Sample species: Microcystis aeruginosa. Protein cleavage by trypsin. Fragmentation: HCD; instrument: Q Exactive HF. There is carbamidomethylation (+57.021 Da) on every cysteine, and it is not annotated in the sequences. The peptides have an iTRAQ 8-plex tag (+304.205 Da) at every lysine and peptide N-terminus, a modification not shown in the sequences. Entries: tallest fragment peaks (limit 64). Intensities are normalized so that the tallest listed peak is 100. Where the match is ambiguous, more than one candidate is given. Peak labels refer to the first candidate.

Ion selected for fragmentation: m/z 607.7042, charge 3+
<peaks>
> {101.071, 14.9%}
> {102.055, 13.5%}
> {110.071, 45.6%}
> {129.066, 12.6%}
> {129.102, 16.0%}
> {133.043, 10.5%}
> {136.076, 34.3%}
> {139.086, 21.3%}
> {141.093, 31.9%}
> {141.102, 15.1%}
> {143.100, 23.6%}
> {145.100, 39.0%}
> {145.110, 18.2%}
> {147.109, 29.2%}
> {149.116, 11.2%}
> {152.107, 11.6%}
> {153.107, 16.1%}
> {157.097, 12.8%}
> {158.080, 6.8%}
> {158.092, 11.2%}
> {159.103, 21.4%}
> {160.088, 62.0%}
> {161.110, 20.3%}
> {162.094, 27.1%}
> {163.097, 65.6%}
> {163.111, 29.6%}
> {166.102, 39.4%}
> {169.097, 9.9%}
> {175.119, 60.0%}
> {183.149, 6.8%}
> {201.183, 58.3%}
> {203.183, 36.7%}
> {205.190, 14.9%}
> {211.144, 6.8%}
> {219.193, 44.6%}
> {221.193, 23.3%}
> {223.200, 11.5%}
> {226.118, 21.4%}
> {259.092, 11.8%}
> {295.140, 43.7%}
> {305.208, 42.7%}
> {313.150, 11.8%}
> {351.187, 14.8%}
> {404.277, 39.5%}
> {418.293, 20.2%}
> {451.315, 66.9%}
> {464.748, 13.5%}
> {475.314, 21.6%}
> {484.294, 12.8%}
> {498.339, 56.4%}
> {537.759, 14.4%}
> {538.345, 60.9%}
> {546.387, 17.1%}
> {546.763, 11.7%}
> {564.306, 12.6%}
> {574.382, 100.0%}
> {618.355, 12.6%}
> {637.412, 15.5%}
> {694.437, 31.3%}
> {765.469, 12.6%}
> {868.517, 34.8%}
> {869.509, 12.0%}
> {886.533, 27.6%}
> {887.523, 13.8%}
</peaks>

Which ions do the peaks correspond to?
b3+ at 574.382, y1+ at 451.315, y2+ at 538.345, tag ion at 305.208, b7-H2O+ at 868.517, y4+ at 694.437, b2+ at 475.314, int(PGA) at 226.118, b1+ at 418.293, a3+ at 546.387, y3+ at 637.412, y5+ at 765.469, int(PGAS) at 313.150

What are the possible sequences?
LGVPGASVAAGVSK (99%)

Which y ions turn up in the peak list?
y1, y2, y3, y4 and y5.

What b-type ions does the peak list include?
b1, b2 and b3.

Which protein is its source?
Phycocyanin beta subunit (cpcB1, B0JHB5), residues 120 to 133.